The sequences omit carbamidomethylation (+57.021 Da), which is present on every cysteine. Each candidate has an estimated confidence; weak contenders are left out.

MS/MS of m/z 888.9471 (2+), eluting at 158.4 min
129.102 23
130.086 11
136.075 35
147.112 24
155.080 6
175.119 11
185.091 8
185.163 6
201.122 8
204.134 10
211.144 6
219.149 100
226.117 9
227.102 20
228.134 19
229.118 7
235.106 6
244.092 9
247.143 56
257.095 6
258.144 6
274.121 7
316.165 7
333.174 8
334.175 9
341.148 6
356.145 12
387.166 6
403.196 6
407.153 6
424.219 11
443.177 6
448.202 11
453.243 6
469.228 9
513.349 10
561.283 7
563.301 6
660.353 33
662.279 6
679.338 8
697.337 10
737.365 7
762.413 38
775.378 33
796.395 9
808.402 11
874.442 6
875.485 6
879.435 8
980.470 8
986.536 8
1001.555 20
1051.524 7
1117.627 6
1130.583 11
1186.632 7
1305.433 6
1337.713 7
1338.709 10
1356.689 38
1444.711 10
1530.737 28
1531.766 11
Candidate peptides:
- FVSSPEEILDVIDEGK [near certain]
Formula: C79H125N17O29; Calculated mass: 1775.8829 Da; Share of listed intensity explained: 60%; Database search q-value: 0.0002
Peak identities:
147.112	y1
204.134	y2
333.174	y3
448.202	y4
561.283	y5
660.353	y6
775.378	y7
1001.555	y9
1130.583	y10
1356.689	y12
1530.737	y14
247.143	b2
334.175	b3
1444.711	b13
129.102	y1-H2O
130.086	y1-NH3
316.165	b3-H2O
403.196	b4-H2O
219.149	a2
185.091	int(SP)
201.122	int(LD-CO)
227.102	int(PE)
229.118	int(LD)
356.145	int(PEE)
443.177	int(SPEE)
469.228	int(PEEI)
697.337	int(PEEILD)
Further peaks fit a co-eluting peptide: VGLGLGYLELPQINYK (2+), giving y3 424.219, y6 762.413, y9 1117.627, y11 1337.713

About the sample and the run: Sample origin: Mus musculus. Conditions of this sample: material: whole brain lysate immunoprecipitate; treatment: anti-Gαo IP, GDP; dose: 100 µM nucleotide; extract: gel plug in-gel tryptic digest. Peptides were generated by digestion with trypsin. Recorded with HCD fragmentation (instrument: Q Exactive Plus).